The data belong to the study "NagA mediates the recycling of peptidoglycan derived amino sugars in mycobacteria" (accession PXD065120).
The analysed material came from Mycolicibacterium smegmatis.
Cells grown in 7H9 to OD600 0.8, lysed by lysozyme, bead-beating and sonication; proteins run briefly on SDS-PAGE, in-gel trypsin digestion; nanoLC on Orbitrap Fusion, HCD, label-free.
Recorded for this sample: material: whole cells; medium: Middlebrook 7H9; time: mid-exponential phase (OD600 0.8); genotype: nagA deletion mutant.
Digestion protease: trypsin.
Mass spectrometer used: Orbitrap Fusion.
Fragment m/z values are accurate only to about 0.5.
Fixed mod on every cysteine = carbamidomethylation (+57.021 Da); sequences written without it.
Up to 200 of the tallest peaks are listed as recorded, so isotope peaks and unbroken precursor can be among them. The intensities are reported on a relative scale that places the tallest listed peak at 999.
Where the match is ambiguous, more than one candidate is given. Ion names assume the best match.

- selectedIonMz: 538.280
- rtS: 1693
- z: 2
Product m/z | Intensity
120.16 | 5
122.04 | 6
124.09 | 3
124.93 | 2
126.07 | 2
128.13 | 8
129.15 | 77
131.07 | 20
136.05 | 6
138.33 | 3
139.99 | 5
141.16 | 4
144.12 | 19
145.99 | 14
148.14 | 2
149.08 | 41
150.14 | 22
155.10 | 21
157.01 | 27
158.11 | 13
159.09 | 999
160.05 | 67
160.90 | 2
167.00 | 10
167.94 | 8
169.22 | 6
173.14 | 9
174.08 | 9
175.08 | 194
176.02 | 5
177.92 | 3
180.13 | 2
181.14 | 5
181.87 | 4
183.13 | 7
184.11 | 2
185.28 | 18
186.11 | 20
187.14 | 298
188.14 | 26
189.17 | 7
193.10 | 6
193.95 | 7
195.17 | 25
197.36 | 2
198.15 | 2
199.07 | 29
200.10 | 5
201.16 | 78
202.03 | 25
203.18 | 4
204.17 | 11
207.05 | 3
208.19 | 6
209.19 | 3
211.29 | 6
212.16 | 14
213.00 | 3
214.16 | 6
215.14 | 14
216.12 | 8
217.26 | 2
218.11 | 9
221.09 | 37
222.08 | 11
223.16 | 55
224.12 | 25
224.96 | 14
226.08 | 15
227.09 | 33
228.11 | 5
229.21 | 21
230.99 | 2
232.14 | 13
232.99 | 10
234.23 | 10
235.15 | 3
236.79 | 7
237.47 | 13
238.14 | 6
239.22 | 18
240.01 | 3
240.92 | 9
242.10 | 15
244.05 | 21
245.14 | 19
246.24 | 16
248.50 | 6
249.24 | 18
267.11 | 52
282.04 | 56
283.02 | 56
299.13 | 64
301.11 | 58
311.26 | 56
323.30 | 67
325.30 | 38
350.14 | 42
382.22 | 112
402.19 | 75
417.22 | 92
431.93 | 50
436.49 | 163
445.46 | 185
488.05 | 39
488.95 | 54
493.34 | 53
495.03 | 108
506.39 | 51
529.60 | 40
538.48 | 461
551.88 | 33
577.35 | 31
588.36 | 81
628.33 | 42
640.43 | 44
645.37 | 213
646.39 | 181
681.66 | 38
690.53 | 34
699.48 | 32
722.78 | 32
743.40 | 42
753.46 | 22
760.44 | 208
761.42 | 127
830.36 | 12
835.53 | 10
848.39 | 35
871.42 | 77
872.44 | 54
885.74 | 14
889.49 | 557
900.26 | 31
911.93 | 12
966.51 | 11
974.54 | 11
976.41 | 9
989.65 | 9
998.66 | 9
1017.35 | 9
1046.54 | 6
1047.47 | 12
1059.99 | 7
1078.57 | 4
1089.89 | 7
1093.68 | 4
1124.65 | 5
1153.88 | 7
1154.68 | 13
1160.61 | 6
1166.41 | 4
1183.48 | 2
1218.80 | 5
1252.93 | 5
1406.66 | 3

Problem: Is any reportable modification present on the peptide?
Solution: No modification to report.

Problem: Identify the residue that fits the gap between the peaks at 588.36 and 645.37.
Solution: The distance between the peaks is 57.01, which fits the residue mass of glycine (G), 57.02.

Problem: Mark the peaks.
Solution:
* 175.08 = y1 +R
* 402.19 = y3 +VK
* 588.36 = y4 +W
* 645.37 = y5 +G
* 323.30 = y5^2
* 760.44 = y6 +D
* 889.49 = y7 +E
* 445.46 = y7^2
* 495.03 = y8^2 +V
* 187.14 = b2 +SV
* 488.05 = b5 +EDG
* 157.01 = y1-H2O
* 628.33 = y5-NH3
* 743.40 = y6-NH3
* 871.42 = y7-H2O
* 436.49 = y7-H2O^2
* 299.13 = b3-NH3
* 761.42 = y6 isotope

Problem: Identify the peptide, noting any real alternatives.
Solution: SVEDGWVKR (99%)